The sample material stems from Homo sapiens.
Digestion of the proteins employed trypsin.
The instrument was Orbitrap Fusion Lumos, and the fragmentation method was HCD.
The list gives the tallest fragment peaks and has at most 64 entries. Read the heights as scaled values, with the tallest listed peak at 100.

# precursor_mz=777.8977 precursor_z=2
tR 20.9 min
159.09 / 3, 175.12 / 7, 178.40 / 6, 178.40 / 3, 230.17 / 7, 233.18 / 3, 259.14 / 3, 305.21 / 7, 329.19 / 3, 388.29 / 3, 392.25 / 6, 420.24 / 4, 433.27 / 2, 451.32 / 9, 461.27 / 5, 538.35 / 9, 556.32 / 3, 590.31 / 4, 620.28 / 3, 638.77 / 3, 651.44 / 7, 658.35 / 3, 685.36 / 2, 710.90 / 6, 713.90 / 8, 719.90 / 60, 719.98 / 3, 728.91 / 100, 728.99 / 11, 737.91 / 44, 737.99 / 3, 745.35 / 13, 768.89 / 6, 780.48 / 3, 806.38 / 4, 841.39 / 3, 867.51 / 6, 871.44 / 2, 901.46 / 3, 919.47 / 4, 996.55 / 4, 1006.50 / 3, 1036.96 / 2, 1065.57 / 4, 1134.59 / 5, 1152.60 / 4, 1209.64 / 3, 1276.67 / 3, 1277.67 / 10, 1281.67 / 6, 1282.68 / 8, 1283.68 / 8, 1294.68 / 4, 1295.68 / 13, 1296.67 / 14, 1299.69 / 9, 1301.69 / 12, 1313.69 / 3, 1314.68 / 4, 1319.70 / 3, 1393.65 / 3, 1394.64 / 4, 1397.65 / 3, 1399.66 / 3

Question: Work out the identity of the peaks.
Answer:
- p-98^2, 728.91
- y1, 451.32
- y2, 538.35
- intact tag, 305.21
- y3, 651.44
- y5, 867.51
- p-18^2, 768.89
- b1, 392.25
- b2-98, 461.27
- y7-98, 1065.57
- b3-98, 590.31
- b5-98, 806.38
- y6, 996.55
- b6-98, 919.47
- b7-98, 1006.50
- y4, 780.48

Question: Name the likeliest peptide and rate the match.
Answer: {"(tmtpro)-SS(ph)ESELSK(tmtpro)": "almost certain"}

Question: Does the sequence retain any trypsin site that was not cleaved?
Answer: Zero.

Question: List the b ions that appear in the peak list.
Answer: b1.